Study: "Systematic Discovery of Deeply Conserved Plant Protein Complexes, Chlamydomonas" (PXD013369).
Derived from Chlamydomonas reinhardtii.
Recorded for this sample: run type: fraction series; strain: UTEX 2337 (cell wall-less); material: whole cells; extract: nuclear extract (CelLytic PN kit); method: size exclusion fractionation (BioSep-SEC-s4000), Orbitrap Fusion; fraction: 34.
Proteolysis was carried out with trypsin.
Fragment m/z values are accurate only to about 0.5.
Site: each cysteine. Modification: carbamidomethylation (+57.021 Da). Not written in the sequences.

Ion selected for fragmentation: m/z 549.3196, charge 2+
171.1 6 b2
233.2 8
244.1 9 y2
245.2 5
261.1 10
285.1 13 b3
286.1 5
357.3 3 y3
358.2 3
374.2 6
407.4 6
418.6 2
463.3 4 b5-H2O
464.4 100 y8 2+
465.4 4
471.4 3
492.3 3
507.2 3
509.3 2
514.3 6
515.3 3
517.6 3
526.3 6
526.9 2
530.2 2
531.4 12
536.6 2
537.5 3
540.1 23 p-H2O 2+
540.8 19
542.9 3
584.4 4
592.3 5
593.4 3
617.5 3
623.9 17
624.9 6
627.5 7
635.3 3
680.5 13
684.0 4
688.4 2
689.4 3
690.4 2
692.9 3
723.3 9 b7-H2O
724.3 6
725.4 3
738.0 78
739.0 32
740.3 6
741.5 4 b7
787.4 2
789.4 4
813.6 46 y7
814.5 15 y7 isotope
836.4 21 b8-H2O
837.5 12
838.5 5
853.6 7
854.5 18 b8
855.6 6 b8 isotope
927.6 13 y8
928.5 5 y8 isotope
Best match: GINPVM(+15.99)LLPK (0.99)
PTMs: oxidation on M6; Calculated monoisotopic mass: 1096.6315 Da; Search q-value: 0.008; Protein's organism: Chlamydomonas reinhardtii; Measured neutral mass: 1096.625 Da